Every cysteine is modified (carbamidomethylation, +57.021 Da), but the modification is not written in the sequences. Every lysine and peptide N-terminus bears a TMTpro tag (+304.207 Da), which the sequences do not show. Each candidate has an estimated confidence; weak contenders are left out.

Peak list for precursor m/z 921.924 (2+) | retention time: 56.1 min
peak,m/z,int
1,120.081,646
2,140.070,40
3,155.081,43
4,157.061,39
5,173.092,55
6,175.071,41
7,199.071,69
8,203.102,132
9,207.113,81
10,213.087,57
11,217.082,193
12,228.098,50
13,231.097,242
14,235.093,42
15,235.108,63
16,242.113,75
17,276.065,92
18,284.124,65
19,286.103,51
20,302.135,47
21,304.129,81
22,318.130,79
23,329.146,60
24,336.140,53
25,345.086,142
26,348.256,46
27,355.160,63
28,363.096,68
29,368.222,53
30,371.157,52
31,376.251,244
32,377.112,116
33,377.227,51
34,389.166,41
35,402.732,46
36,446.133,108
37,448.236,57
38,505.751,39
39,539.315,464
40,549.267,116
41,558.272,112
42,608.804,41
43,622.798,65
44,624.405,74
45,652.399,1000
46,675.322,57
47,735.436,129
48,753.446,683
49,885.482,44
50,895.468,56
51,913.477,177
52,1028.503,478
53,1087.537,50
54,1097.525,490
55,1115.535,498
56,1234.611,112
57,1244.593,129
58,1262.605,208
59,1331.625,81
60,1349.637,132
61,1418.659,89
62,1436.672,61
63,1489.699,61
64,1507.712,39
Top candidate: AYITCDSFSSATES (very high, 99%)
Calculated mass: 1841.8314 Da | Backbone bonds with an ion: 12 of 13 | Protein: Reticulon-4 (Rtn4, Q99P72) | Residues: 440-453 | Specificity: one end was not made by the enzyme | Order not fixed by the main ion series: E13-S14
Matched peaks:
120.081 imm F
155.081 internal-AT-H2O
157.061 internal-SS-H2O
173.092 internal-AT
175.071 internal-SS
203.102 internal-TE-CO
207.113 internal-SF-CO
213.087 internal-TE-H2O
217.082 y2-H2O
231.097 internal-TE
235.093 y2
235.108 internal-SF
276.065 internal-CD
284.124 internal-ATE-H2O
302.135 internal-ATE
318.130 y3-H2O
336.140 y3
345.086 internal-CDS-H2O
348.256 a1
363.096 internal-CDS
376.251 b1
377.112 internal-TCD
389.166 y4-H2O
539.315 b2
624.405 a3
652.399 b3
735.436 b4-H2O
753.446 b4
885.482 a5
895.468 b5-H2O
913.477 b5
1028.503 b6
1087.537 a7
1097.525 b7-H2O
1115.535 b7
1234.611 a8
1244.593 b8-H2O
1262.605 b8
1331.625 b9-H2O
1349.637 b9
1418.659 b10-H2O
1436.672 b10
1489.699 b11-H2O
1507.712 b11

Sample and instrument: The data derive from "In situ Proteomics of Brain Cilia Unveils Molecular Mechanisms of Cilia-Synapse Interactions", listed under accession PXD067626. Derived from Mus musculus. Sample details: extract: streptavidin-enriched biotinylated proteins; fraction: fraction 3. Digestion: trypsin. The spectra were recorded with HCD fragmentation.